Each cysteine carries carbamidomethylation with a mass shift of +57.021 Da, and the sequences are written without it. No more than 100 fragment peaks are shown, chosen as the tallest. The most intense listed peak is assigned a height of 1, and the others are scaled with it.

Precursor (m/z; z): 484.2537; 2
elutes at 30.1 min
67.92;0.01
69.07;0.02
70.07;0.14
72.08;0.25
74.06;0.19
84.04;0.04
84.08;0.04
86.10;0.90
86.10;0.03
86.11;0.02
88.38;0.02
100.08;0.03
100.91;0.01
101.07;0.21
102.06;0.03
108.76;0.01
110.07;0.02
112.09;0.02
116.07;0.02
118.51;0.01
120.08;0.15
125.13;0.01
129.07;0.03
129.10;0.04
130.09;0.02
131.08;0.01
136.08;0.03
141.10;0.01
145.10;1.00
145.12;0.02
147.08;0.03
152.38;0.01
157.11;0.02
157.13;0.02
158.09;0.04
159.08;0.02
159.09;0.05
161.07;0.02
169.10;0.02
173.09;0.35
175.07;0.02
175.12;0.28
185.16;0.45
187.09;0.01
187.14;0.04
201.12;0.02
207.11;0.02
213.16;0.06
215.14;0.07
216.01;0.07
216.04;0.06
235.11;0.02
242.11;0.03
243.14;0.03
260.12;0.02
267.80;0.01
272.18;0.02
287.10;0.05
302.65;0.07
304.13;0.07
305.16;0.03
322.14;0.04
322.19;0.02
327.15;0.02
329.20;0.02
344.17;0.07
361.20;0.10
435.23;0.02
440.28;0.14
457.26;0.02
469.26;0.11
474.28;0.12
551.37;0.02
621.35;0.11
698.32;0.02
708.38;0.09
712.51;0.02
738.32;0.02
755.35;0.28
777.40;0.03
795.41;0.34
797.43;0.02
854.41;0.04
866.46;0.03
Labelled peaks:
- 175.12: y1
- 361.20: y2
- 474.28: y3
- 621.35: y4
- 708.38: y5
- 795.41: y6
- 866.46: y7
- 173.09: b2
- 260.12: b3
- 157.11: y1-18
- 158.09: y1-17
- 344.17: y2-17
- 457.26: y3-17
- 777.40: y6-18
- 242.11: b3-18
- 74.06: a1
- 145.10: a2
- 131.08: internal-AS-28
- 147.08: internal-SS-28
- 159.08: internal-AS
- 175.07: internal-SS
- 207.11: internal-SF-28
- 235.11: internal-SF
- 304.13: internal-SSF-18
- 322.14: internal-SSF
- 86.10: imm(L/I)
- 112.09: imm(R-17)
- 120.08: imm(F)
- 159.09: imm(W)
Best match: TASSFLWR
Estimated probability: 0.99
Modified residues: none; Molecular formula: C45H66N12O12; Precursor mass error: +0.5 ppm; Intensity explained: 60%; Protein: Large ribosomal subunit protein uL30 (EmuJ_001122900, A0A068YJL4); Precursor neutral mass: 966.493 Da; Order not fixed by the main ion series: none

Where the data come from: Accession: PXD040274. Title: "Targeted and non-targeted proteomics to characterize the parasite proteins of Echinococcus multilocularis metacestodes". The biological material was derived from Echinococcus multilocularis. Sample details: material: metacestode vesicle tissue; method: nanoLC C18, Q Exactive, data-dependent label-free. The digestion used trypsin. Spectra were acquired by HCD fragmentation.